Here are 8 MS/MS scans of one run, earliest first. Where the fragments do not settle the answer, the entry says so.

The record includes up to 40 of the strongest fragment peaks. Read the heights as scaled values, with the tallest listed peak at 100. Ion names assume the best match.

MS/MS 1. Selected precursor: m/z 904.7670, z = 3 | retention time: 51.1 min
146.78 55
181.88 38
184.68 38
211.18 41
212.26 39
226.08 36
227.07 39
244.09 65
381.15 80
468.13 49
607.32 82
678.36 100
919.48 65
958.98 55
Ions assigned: 244.09 b2 | 381.15 b3 | 607.32 b5 | 678.36 b6 | 919.48 b8 | 226.08 b2-H2O | 227.07 b2-NH3
Plausible peptides:
* ENHLLALQQQQQQQQHQQQNEN (prob. 60%)

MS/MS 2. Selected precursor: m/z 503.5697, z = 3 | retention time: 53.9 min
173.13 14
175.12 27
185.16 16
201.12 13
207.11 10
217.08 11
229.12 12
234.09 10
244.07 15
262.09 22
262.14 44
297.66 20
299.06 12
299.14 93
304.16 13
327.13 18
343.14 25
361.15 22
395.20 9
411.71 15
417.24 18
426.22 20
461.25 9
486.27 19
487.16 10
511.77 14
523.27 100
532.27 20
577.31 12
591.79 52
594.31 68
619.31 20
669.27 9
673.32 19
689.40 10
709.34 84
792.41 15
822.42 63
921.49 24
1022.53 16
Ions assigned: 175.12 y1 | 426.22 y3 | 523.27 y4 | 262.14 y4^2 | 594.31 y5 | 297.66 y5^2 | 709.34 y6 | 822.42 y7 | 411.71 y7^2 | 921.49 y8 | 461.25 y8^2 | 1022.53 y9 | 511.77 y9^2 | 591.79 y10^2 | 673.32 y11^2 | 327.13 b2 | 487.16 b3 | 669.27 b5-H2O | 299.14 a2 | 173.13 internal TV-CO | 201.12 internal TV | 229.12 internal ID | 234.09 internal C(cam)T-CO | 244.07 internal C(cam)T-H2O | 262.09 internal C(cam)T | 343.14 internal C(cam)TV-H2O | 361.15 internal C(cam)TV
Plausible peptides:
* YYC(cam)TVIDAPGH(cam)R (prob. 75%)

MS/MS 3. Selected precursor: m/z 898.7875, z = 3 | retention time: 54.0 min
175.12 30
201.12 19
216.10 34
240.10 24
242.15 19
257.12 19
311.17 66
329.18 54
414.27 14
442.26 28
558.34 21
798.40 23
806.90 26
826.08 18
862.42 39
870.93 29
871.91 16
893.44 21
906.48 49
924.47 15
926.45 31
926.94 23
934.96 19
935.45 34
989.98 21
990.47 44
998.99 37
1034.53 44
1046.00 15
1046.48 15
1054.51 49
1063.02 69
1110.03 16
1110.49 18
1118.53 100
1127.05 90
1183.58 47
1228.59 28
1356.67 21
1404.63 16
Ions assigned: 175.12 y1 | 558.34 y5 | 906.48 y8 | 1034.53 y9 | 1356.67 y11 | 806.90 y13^2 | 870.93 y14^2 | 934.96 y15^2 | 998.99 y16^2 | 1063.02 y17^2 | 1127.05 y18^2 | 1183.58 y19^2 | 201.12 b2 | 329.18 b3 | 442.26 b4 | 862.42 y14-NH3^2 | 926.45 y15-NH3^2 | 990.47 y16-NH3^2 | 1054.51 y17-NH3^2 | 1118.53 y18-NH3^2 | 311.17 b3-H2O | 414.27 a4 | 216.10 internal SQ | 242.15 internal QI | 257.12 internal QQ | 935.45 y15^2 13C
Plausible peptides:
* LSQIQQQQQQQQH(cam)QGQYGNVLR (prob. 75%)

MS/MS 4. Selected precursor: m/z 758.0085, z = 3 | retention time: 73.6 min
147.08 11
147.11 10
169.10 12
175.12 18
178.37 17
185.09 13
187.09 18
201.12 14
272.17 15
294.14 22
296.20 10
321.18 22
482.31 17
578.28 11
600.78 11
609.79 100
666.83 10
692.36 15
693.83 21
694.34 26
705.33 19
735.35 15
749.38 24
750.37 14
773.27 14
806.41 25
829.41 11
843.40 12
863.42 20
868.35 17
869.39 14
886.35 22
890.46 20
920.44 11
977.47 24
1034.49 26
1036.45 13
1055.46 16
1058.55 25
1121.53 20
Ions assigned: 147.11 y1 | 321.18 y3 | 692.36 y8 | 749.38 y9 | 806.41 y10 | 863.42 y11 | 920.44 y12 | 977.47 y13 | 1034.49 y14 | 1121.53 y15 | 609.79 y16^2 | 693.83 y18^2 | 750.37 y19^2 | 185.09 b2 | 773.27 b7 | 886.35 b8 | 600.78 y16-H2O^2 | 868.35 b8-H2O | 1036.45 b10-H2O | 169.10 internal PA | 694.34 y18^2 13C
Plausible peptides:
* T(-h2o)TDGWDDLPAPSGGGGGGGGSAVSSK (prob. 20%)
* TT(-h2o)DGWDDLPAPSGGGGGGGGSAVSSK (prob. 20%)
* TTDGWD(-h2o)DLPAPSGGGGGGGGSAVSSK (prob. 15%)
* TTDGWDD(-h2o)LPAPSGGGGGGGGSAVSSK (prob. 15%)

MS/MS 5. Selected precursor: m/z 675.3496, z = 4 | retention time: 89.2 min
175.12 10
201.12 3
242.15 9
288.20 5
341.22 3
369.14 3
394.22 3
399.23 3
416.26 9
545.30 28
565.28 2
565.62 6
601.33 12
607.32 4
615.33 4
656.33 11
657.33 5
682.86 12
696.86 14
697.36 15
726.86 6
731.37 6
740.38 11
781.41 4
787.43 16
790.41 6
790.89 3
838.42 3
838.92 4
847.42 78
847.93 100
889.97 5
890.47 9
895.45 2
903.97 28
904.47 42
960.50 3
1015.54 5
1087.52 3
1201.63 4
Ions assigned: none made
Plausible peptides: no peptide assigned

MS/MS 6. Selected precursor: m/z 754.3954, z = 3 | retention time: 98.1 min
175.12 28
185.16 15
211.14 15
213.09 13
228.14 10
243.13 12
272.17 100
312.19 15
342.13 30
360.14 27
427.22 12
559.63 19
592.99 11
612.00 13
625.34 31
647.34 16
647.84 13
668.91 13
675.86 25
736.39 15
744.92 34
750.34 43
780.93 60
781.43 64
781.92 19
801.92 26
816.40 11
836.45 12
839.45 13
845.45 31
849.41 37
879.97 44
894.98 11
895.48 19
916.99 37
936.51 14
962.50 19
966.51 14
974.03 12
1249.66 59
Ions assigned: 175.12 y1 | 427.22 y6^2 | 966.51 y7 | 1249.66 y10 | 625.34 y10^2 | 675.86 y11^2 | 780.93 y13^2 | 845.45 y14^2 | 894.98 y15^2 | 360.14 b3 | 836.45 y14-H2O^2 | 213.09 b2-H2O | 342.13 b3-H2O | 312.19 internal PLT | 781.43 y13^2 13C | 895.48 y15^2 13C
Plausible peptides:
* ETEIVEPLTPSVLQNLEH(cam)R (prob. 55%)
* ETEIVEPLTPSVLQNLE(cam)HR (prob. 15%)

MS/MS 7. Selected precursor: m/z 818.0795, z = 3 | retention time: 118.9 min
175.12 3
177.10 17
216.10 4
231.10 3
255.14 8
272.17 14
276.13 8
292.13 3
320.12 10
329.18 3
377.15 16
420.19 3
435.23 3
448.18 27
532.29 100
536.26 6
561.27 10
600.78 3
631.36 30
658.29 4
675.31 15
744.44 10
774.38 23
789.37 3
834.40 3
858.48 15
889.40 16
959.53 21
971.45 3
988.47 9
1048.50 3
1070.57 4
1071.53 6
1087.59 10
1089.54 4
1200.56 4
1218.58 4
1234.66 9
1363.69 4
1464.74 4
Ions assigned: 175.12 y1 | 272.17 y2 | 435.23 y3 | 532.29 y4 | 631.36 y5 | 744.44 y6 | 858.48 y7 | 959.53 y8 | 1087.59 y9 | 1234.66 y10 | 1363.69 y11 | 1464.74 y12 | 320.12 b2 | 377.15 b3 | 448.18 b4 | 561.27 b5 | 675.31 b6 | 774.38 b7 | 889.40 b8 | 988.47 b9 | 255.14 y2-NH3 | 1070.57 y9-NH3 | 658.29 b6-NH3 | 971.45 b9-NH3 | 1200.56 b11-H2O | 177.10 a1 | 292.13 a2 | 420.19 a4 | 216.10 internal TN | 231.10 internal TE | 276.13 internal FQ | 329.18 internal TNL
Plausible peptides:
* (cam)-FDGALNVDVTEFQTNLVPYPR (prob. 65%)
* FD(cam)GALNVDVTEFQTNLVPYPR (prob. 5%)

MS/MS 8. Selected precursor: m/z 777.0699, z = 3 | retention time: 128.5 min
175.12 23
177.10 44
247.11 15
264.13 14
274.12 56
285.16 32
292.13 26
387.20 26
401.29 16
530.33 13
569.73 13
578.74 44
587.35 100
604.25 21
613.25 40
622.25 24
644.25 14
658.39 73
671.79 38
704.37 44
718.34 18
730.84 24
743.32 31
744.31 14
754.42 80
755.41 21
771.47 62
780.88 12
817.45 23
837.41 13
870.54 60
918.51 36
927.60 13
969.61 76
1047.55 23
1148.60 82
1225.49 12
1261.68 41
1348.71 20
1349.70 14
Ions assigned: 175.12 y1 | 401.29 y3 | 530.33 y4 | 587.35 y5 | 658.39 y6 | 771.47 y7 | 870.54 y8 | 969.61 y9 | 285.16 b2 | 644.25 b5 | 743.32 b6
Plausible peptides:
* (cam)-VQDDEVGDGTTSVVVLAGELLR (prob. 70%)

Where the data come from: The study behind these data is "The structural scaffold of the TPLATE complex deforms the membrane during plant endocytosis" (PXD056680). The sample under study is from Arabidopsis thaliana. The study determines the structure and flexibility of the plant TPLATE endocytic complex by integrative structural approaches including crosslinking mass spectrometry. Purified TPLATE complex crosslinked with DSSO in solution, reduced, alkylated, Trypsin/LysC digested; nanoLC on 50 cm μPAC C18 column, Orbitrap Fusion Lumos data-dependent acquisition with stepped HCD. The digestion used trypsin.